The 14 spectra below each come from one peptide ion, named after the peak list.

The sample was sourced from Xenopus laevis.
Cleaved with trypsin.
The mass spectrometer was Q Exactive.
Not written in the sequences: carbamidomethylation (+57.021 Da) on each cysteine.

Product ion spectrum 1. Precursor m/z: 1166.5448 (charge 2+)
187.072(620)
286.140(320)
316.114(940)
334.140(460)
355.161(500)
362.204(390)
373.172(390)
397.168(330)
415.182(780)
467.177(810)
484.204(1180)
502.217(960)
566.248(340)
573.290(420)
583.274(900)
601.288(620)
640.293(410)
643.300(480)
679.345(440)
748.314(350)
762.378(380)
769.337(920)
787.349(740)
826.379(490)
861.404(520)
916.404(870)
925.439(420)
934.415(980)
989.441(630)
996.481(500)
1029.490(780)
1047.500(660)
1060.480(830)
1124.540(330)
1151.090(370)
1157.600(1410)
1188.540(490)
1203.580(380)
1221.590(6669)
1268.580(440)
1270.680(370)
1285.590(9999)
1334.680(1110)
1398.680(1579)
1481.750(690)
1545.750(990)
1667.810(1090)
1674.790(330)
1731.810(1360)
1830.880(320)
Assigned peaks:
m/z 362.204: y3
m/z 679.345: y6
m/z 826.379: y7
m/z 989.441: y8
m/z 1060.480: y9
m/z 1188.540: y11
m/z 1285.590: y12
m/z 643.300: y12++
m/z 1398.680: y13
m/z 1545.750: y14
m/z 1674.790: y15
m/z 1731.810: y16
m/z 1830.880: y17
m/z 373.172: b4
m/z 502.217: b5
m/z 601.288: b6
m/z 787.349: b8
m/z 934.415: b9
m/z 1047.500: b10
m/z 762.378: y7-CH4SO
m/z 996.481: y9-CH4SO
m/z 1124.540: y11-CH4SO
m/z 1221.590: y12-CH4SO
m/z 1334.680: y13-CH4SO
m/z 1481.750: y14-CH4SO
m/z 1667.810: y16-CH4SO
m/z 355.161: b4-H2O
m/z 484.204: b5-H2O
m/z 583.274: b6-H2O
m/z 640.293: b7-H2O
m/z 769.337: b8-H2O
m/z 916.404: b9-H2O
m/z 1029.490: b10-H2O
m/z 573.290: a6
m/z 187.072: int(GE)
m/z 286.140: int(VGE)
m/z 316.114: int(GEE)
m/z 334.140: int(GEF)
m/z 415.182: int(VGEE)
Interpretation: SVGEEVGEFLPGAAYM[Oxidation]M[Oxidation]GLNTK (prob. 99%)

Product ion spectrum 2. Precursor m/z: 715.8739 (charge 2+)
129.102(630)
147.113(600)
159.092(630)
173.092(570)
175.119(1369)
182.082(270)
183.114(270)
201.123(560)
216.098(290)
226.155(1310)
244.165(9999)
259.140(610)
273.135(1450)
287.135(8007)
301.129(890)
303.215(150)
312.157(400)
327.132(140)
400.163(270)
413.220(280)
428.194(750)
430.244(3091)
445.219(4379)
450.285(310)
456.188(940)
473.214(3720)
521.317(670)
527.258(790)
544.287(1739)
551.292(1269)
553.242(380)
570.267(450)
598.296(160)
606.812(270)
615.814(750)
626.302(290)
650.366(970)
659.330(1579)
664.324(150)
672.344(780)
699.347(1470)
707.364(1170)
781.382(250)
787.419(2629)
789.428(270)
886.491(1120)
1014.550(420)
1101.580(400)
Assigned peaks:
m/z 175.119: y1
m/z 303.215: y2
m/z 450.285: y3
m/z 521.317: y4
m/z 650.366: y5
m/z 787.419: y6
m/z 886.491: y7
m/z 1014.550: y8
m/z 1101.580: y9
m/z 551.292: y9++
m/z 615.814: y10++
m/z 659.330: y11++
m/z 201.123: b2
m/z 781.382: b7
m/z 606.812: y10-H2O++
m/z 183.114: b2-H2O
m/z 312.157: b3-H2O
m/z 707.364: parent-NH3++
Interpretation: LSESQVHEAFKR (prob. 99%)

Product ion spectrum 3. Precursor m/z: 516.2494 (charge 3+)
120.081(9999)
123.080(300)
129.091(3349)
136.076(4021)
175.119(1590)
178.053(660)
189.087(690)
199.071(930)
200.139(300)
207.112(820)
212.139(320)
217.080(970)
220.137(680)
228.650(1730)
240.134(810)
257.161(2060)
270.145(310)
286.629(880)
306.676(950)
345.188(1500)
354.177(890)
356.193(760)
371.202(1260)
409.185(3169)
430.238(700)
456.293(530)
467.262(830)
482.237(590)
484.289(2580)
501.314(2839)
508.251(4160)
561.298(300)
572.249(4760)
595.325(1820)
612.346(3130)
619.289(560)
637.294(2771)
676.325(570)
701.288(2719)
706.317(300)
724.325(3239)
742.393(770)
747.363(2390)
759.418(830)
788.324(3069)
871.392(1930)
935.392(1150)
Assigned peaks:
m/z 175.119: y1
m/z 409.185: y3
m/z 572.249: y4
m/z 286.629: y4++
m/z 701.288: y5
m/z 788.324: y6
m/z 935.392: y7
m/z 257.161: b2
m/z 371.202: b3
m/z 484.289: b4
m/z 612.346: b5
m/z 306.676: b5++
m/z 759.418: b6
m/z 345.188: y3-CH4SO
m/z 508.251: y4-CH4SO
m/z 637.294: y5-CH4SO
m/z 724.325: y6-CH4SO
m/z 871.392: y7-CH4SO
m/z 240.134: b2-NH3
m/z 120.081: b2-H2O++
m/z 354.177: b3-NH3
m/z 467.262: b4-NH3
m/z 595.325: b5-NH3
m/z 742.393: b6-NH3
m/z 456.293: a4
m/z 189.087: int(SE-CO)
m/z 199.071: int(SE-H2O)
m/z 217.080: int(SE)
m/z 356.193: int(QNI)
m/z 136.076: immonium Y
Interpretation: KQNIQFSEYSM[Oxidation]R (prob. 99%)

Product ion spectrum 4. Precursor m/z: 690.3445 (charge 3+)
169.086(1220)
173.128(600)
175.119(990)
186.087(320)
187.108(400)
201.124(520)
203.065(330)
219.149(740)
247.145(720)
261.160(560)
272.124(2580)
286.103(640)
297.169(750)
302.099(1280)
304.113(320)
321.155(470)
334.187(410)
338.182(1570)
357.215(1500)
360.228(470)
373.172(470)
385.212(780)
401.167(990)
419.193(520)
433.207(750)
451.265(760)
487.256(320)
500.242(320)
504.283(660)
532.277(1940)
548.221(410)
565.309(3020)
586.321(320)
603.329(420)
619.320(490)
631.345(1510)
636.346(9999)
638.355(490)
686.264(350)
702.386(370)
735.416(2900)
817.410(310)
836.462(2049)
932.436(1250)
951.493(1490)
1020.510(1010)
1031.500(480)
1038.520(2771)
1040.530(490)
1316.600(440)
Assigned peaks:
m/z 175.119: y1
m/z 338.182: y2
m/z 451.265: y3
m/z 565.309: y4
m/z 636.346: y5
m/z 735.416: y6
m/z 836.462: y7
m/z 951.493: y8
m/z 1038.520: y9
m/z 272.124: b3
m/z 385.212: b4
m/z 532.277: b5
m/z 631.345: b6
m/z 702.386: b7
m/z 817.410: b8
m/z 932.436: b9
m/z 1031.500: b10
m/z 321.155: y2-NH3
m/z 619.320: y5-NH3
m/z 1020.510: y9-H2O
m/z 1316.600: b13-H2O
m/z 357.215: a4
m/z 504.283: a5
m/z 173.128: int(TV-CO)
m/z 186.087: int(AN)
m/z 187.108: int(VS)
m/z 201.124: int(TV)
m/z 203.065: int(SD)
m/z 219.149: int(FV-CO)
m/z 247.145: int(FV)
m/z 261.160: int(IF)
m/z 286.103: int(SDT-H2O)
m/z 302.099: int(ADD)
m/z 304.113: int(SDT)
m/z 360.228: int(IFV)
m/z 401.167: int(VADD)
m/z 433.207: int(GDIF)
Interpretation: VGDIFVADDVSDTVANIYR (prob. 99%)

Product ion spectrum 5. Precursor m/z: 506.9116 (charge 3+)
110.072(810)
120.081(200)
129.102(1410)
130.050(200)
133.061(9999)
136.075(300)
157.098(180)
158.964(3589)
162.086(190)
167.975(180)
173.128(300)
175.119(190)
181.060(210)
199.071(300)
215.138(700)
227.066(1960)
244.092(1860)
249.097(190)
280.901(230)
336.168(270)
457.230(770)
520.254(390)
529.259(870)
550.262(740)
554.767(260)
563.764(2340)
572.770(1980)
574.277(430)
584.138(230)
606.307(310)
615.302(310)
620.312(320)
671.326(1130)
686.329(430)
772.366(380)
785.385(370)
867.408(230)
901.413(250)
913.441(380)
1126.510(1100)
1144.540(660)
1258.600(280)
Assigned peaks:
m/z 133.061: y1
m/z 686.329: b6
m/z 785.385: b7
m/z 913.441: b8
m/z 457.230: b8++
m/z 529.259: b10++
m/z 1144.540: b11
m/z 572.770: b11++
m/z 244.092: y2-H2O
m/z 520.254: b10-H2O++
m/z 1126.510: b11-H2O
m/z 563.764: b11-H2O++
m/z 620.312: b12-H2O++
m/z 110.072: immonium H
m/z 136.075: immonium Y
Interpretation: GKYHEAVQSGSIEN (prob. 90%)

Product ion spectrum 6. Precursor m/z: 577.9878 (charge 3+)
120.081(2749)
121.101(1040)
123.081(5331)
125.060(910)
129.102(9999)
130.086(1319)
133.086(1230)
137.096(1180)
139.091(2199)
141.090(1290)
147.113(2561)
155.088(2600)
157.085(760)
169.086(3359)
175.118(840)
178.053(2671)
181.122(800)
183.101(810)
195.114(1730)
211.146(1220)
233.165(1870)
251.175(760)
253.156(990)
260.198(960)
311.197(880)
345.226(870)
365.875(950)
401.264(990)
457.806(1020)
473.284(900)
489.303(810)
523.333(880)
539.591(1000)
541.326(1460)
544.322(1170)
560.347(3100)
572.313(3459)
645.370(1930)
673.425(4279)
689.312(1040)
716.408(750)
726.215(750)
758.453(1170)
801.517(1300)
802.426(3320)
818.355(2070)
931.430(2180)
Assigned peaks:
m/z 147.113: y1
m/z 260.198: y2
m/z 489.303: y4
m/z 560.347: y5
m/z 673.425: y6
m/z 801.517: y7
m/z 401.264: y7++
m/z 457.806: y8++
m/z 716.408: y13++
m/z 802.426: y15++
m/z 689.312: b7
m/z 818.355: b8
m/z 931.430: b9
m/z 129.102: y1-H2O
m/z 130.086: y1-NH3
m/z 572.313: parent-NH3+++
Interpretation: KGDSTAEELKLATQLK (prob. 99%)

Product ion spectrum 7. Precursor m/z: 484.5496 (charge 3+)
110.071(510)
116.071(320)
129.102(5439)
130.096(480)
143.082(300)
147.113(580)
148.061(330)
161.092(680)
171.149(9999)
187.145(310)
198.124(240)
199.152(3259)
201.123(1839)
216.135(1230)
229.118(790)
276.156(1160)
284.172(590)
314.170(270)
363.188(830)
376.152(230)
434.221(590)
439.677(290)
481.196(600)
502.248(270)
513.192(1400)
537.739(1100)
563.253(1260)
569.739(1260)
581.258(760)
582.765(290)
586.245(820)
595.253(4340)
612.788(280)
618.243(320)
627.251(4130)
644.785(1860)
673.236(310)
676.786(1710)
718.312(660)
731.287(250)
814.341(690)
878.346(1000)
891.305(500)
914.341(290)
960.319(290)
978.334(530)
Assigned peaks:
m/z 148.061: y1
m/z 276.156: y2
m/z 363.188: y3
m/z 434.221: y4
m/z 581.258: y5
m/z 718.312: y6
m/z 878.346: y7
m/z 439.677: y7++
m/z 513.192: y8++
m/z 569.739: y9++
m/z 627.251: y10++
m/z 676.786: y11++
m/z 314.170: b3
m/z 563.253: y5-H2O
m/z 481.196: y8-CH4SO++
m/z 537.739: y9-CH4SO++
m/z 595.253: y10-CH4SO++
m/z 618.243: y10-H2O++
m/z 644.785: y11-CH4SO++
m/z 171.149: a2
m/z 198.124: int(SK-H2O)
m/z 201.123: int(DL-CO)
m/z 216.135: int(SK)
m/z 229.118: int(DL)
m/z 376.152: int(DLM[Oxidation])
m/z 110.071: immonium H
Interpretation: VVDLM[Oxidation]CHM[Oxidation]ASKE (prob. 99%)

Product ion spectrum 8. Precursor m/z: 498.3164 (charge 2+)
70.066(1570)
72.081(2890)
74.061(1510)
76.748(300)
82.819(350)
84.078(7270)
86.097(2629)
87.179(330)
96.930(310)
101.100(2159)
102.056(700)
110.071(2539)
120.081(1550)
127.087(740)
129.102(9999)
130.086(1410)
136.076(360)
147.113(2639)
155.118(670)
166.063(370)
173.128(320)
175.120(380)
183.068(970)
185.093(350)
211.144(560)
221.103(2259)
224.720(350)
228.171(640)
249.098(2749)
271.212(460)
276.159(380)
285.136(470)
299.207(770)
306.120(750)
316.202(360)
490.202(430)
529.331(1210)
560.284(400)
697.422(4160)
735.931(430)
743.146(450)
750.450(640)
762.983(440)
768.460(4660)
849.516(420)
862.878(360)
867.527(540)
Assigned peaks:
m/z 147.113: y1
m/z 529.331: y5
m/z 697.422: y7
m/z 768.460: y8
m/z 867.527: y9
m/z 228.171: b2
m/z 299.207: b3
m/z 750.450: b8
m/z 849.516: b9
m/z 129.102: y1-H2O
m/z 130.086: y1-NH3
m/z 211.144: b2-NH3
m/z 271.212: a3
m/z 70.066: immonium P
m/z 72.081: immonium V
Interpretation: KVAPAPSVVK (prob. 99%)

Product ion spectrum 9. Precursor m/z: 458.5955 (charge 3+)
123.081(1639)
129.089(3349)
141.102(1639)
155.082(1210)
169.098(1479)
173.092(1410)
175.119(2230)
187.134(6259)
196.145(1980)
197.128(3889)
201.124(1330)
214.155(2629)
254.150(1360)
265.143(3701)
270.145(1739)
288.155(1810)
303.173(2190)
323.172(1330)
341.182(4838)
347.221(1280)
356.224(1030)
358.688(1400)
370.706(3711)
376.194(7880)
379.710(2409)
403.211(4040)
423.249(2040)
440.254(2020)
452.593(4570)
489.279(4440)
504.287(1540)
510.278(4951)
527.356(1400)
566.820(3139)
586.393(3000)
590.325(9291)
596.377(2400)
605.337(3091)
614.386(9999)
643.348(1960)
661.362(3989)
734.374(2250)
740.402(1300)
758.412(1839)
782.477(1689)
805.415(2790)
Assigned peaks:
m/z 175.119: y1
m/z 376.194: y3
m/z 504.287: y4
m/z 605.337: y5
m/z 303.173: y5++
m/z 734.374: y6
m/z 805.415: y7
m/z 403.211: y7++
m/z 510.278: y9++
m/z 566.820: y10++
m/z 358.688: y6-H2O++
m/z 214.155: a2
m/z 452.593: parent-H2O+++
Interpretation: QILTLAETKSNR (prob. 99%)

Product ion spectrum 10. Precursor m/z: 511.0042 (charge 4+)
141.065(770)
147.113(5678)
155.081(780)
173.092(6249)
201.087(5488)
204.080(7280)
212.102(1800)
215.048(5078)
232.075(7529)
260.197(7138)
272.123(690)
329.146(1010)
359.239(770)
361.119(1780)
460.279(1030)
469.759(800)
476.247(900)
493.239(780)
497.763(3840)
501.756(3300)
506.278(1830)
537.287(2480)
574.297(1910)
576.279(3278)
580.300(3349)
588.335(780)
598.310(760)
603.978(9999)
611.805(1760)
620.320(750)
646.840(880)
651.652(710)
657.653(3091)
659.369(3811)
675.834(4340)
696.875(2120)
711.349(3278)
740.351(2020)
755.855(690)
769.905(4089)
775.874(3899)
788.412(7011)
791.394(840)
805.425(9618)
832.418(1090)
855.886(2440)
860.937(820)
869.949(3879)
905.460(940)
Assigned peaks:
m/z 147.113: y1
m/z 260.197: y2
m/z 460.279: y4
m/z 588.335: y5
m/z 659.369: y6
m/z 788.412: y7
m/z 646.840: y11++
m/z 769.905: y13++
m/z 805.425: y14++
m/z 537.287: y14+++
m/z 869.949: y15++
m/z 580.300: y15+++
m/z 905.460: y16++
m/z 603.978: y16+++
m/z 232.075: b2
m/z 860.937: y15-H2O++
m/z 204.080: a2
m/z 173.092: int(AE-CO)
m/z 201.087: int(AE)
m/z 212.102: int(NP)
m/z 272.123: int(AEA)
m/z 329.146: int(EAQ)
m/z 361.119: int(CAE)
Interpretation: ACAEAFVRNPHEAQAELK (prob. 99%)

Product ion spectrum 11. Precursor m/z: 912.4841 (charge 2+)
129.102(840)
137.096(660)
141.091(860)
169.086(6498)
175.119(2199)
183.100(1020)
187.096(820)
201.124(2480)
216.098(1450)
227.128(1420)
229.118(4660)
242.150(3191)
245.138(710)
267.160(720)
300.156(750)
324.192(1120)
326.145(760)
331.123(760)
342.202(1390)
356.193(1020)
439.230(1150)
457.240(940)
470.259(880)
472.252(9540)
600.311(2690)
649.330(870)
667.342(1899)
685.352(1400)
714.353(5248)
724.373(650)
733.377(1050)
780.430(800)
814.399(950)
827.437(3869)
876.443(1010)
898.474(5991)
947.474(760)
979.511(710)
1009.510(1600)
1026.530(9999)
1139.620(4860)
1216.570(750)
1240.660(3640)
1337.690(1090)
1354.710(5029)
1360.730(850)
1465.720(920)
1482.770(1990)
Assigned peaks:
m/z 175.119: y1
m/z 472.252: y4
m/z 600.311: y5
m/z 714.353: y6
m/z 827.437: y7
m/z 898.474: y8
m/z 1026.530: y9
m/z 1139.620: y10
m/z 1240.660: y11
m/z 1354.710: y12
m/z 1482.770: y13
m/z 229.118: b2
m/z 342.202: b3
m/z 470.259: b4
m/z 685.352: b6
m/z 1009.510: y9-NH3
m/z 1337.690: y12-NH3
m/z 733.377: y13-NH3++
m/z 324.192: b3-H2O
m/z 667.342: b6-H2O
m/z 780.430: b7-H2O
m/z 201.124: a2
m/z 216.098: int(NT)
m/z 242.150: int(IQ)
m/z 356.193: int(IQN)
m/z 457.240: int(IQNT)
Interpretation: EVIQNTIQALNQPAER (prob. 99%)

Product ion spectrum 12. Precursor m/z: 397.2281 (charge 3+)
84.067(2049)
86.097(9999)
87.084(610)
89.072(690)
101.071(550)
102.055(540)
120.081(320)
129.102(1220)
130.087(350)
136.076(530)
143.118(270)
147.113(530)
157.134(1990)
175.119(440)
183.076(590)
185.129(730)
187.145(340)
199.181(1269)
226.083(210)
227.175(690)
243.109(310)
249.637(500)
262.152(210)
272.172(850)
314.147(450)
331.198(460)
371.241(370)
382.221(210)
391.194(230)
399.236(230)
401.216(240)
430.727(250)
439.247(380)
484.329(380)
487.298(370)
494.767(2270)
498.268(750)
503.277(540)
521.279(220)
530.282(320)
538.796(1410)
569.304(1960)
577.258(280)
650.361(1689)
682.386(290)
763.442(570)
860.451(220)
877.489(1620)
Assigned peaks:
m/z 147.113: y1
m/z 331.198: y3
m/z 487.298: y4
m/z 650.361: y5
m/z 763.442: y6
m/z 382.221: y6++
m/z 877.489: y7
m/z 439.247: y7++
m/z 503.277: y8++
m/z 538.796: y9++
m/z 185.129: b2
m/z 129.102: y1-H2O
m/z 130.087: y1-NH3
m/z 494.767: y8-NH3++
m/z 530.282: y9-NH3++
m/z 157.134: a2
m/z 243.109: int(QN)
m/z 314.147: int(AQN)
m/z 391.194: int(NIY)
m/z 86.097: immonium L/I
m/z 101.071: immonium Q
m/z 136.076: immonium Y
Interpretation: LAQNIYRPSK (prob. 99%)

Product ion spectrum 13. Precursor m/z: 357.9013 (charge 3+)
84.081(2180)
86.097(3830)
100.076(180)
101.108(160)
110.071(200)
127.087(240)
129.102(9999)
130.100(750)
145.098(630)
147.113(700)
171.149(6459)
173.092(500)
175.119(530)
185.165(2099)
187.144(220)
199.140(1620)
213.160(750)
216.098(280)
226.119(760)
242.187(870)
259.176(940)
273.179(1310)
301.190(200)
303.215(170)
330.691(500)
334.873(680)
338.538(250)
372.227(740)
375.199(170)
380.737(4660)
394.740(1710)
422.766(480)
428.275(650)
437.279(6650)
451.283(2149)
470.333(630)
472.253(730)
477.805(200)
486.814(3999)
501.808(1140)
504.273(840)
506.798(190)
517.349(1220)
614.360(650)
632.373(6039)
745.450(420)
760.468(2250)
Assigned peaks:
m/z 147.113: y1
m/z 303.215: y2
m/z 517.349: y4
m/z 259.176: y4++
m/z 632.373: y5
m/z 760.468: y6
m/z 380.737: y6++
m/z 437.279: y7++
m/z 486.814: y8++
m/z 129.102: y1-H2O
m/z 614.360: y5-H2O
m/z 372.227: y6-NH3++
m/z 428.275: y7-H2O++
m/z 477.805: y8-H2O++
m/z 171.149: a2
m/z 185.165: int(VL-CO)
m/z 213.160: int(VL)
m/z 242.187: int(LK)
m/z 84.081: immonium K-NH3
m/z 86.097: immonium L/I
m/z 101.108: immonium K
Interpretation: VVLKDTLRK (prob. 99%)

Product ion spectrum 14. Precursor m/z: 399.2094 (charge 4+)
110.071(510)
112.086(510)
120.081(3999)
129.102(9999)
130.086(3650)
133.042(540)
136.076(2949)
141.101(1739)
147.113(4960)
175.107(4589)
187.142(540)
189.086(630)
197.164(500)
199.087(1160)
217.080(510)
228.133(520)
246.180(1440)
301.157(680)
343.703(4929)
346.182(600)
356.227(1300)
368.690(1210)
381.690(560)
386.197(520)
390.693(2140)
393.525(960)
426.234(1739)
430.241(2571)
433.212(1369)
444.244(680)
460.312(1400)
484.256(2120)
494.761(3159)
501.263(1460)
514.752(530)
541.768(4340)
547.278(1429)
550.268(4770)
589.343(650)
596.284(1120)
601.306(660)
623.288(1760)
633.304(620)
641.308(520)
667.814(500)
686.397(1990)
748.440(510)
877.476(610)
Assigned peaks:
m/z 147.113: y1
m/z 246.180: y2
m/z 460.312: y4
m/z 748.440: y6
m/z 877.476: y7
m/z 547.278: y9++
m/z 444.244: b4
m/z 501.263: b5
m/z 129.102: y1-H2O
m/z 130.086: y1-NH3
m/z 430.241: y7-H2O++
m/z 494.761: y8-H2O++
m/z 667.814: y12-H2O++
m/z 426.234: b4-H2O
m/z 133.042: immonium C(cam)
Interpretation: KLDSGSEECKTLVK (prob. 99%)